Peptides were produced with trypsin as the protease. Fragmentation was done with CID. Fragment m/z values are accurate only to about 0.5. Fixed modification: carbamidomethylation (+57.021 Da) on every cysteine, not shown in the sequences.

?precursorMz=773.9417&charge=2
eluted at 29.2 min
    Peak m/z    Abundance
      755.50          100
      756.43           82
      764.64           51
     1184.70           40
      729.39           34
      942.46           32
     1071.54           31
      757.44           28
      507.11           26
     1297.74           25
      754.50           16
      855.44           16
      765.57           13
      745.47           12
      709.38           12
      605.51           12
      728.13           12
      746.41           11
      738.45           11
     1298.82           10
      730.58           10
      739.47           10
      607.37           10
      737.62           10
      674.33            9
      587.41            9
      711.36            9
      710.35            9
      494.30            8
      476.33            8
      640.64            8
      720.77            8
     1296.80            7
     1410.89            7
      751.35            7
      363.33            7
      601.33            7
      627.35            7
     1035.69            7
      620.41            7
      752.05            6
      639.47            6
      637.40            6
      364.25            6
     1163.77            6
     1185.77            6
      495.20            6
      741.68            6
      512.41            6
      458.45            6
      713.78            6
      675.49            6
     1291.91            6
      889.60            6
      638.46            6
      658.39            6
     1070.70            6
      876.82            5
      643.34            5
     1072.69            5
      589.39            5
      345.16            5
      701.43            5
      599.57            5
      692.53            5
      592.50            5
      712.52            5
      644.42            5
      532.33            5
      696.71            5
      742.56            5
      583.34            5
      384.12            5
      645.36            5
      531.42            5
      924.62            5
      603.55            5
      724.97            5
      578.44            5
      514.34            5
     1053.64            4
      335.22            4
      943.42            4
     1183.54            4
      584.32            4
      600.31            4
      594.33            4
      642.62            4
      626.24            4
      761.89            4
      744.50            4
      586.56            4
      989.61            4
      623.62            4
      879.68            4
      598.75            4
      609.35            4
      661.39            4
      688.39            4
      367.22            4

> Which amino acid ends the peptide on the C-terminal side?
Lysine (K).

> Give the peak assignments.
764.64 [precursor-18(2+)] | 1184.70 [y10] | 942.46 [y8] | 1071.54 [y9] | 1297.74 [y11] | 754.50 [y6] | 855.44 [y7] | 605.51 [b5] | 1298.82 [y11 iso1] | 587.41 [b5-18] | 494.30 [y4-18] | 476.33 [b4] | 1410.89 [y12] | 363.33 [b3] | 1035.69 [b9] | 1163.77 [b10] | 1185.77 [y10 iso1] | 512.41 [y4] | 458.45 [b4-18] | 889.60 [b8-18] | 1072.69 [y9 iso1] | 692.53 [b6] | 1053.64 [y9-18] | 943.42 [y8 iso1] | 367.22 [y3-17]

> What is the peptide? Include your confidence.
K[+8.0142]IILESTNQQQTK[+8.0142] (confidence 0.99)